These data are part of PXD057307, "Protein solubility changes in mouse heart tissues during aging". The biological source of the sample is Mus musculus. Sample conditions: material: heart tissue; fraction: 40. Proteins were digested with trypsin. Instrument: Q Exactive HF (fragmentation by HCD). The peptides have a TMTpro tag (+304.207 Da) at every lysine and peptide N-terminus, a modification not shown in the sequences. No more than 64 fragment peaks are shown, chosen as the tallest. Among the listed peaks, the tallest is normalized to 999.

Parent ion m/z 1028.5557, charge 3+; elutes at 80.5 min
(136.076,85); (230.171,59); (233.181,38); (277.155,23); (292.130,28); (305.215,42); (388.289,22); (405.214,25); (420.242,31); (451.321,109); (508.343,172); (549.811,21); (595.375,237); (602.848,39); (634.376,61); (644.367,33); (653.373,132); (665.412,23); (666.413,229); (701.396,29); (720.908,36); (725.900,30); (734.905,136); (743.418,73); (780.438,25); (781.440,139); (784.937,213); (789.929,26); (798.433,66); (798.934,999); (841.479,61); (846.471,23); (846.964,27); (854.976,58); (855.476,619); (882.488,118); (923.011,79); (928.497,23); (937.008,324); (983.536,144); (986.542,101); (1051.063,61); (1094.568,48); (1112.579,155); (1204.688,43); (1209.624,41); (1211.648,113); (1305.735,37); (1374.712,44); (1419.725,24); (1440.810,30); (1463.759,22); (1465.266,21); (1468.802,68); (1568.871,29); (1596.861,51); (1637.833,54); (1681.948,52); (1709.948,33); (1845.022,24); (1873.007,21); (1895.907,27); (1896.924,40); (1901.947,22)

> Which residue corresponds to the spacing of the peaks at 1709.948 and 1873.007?
Spacing 163.059 -> tyrosine (Y), residue mass 163.063.

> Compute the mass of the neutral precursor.
Computed: 3082.645 Da. Method: (m/z − 1.00728) × 3.

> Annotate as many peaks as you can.
451.321 = y1; 508.343 = y2; 595.375 = y3; 666.413 = y4; 781.440 = y5; 882.488 = y6; 983.536 = y7; 1112.579 = y8; 1211.648 = y9; 1374.712 = y10; 634.376 = b3; 1204.688 = b8; 602.848 = b8^2; 1305.735 = b9; 653.373 = b9^2; 1468.802 = b10; 734.905 = b10^2; 1596.861 = b11; 798.934 = b11^2; 1709.948 = b12; 855.476 = b12^2; 1873.007 = b13; 937.008 = b13^2; 986.542 = b14^2; 1051.063 = b15^2; 1209.624 = b18^2; 1094.568 = y8-H2O; 644.367 = b9-H2O^2; 725.900 = b10-H2O^2; 789.929 = b11-H2O^2; 846.471 = b12-H2O^2; 846.964 = b12-NH3^2; 928.497 = b13-NH3^2; 1440.810 = a10; 1568.871 = a11; 1681.948 = a12; 1845.022 = a13; 277.155 = LY internal; 292.130 = YQ internal; 405.214 = YQL internal; 136.076 = Imm-Y; 305.215 = intact tag

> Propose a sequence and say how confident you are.
1. TLDRETIATYQLYVETTDASGK: 99%

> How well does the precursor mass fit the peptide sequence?
The theoretical value, m/z 1028.5513, yields a relative error of +4.3 ppm.

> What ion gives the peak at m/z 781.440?
m/z 781.440 is labelled y5, which refers to the last 5 residues (DASGK), charge 1+.

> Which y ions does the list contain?
y1, y2, y3, y4, y5, y6, y7, y8, y9 and y10.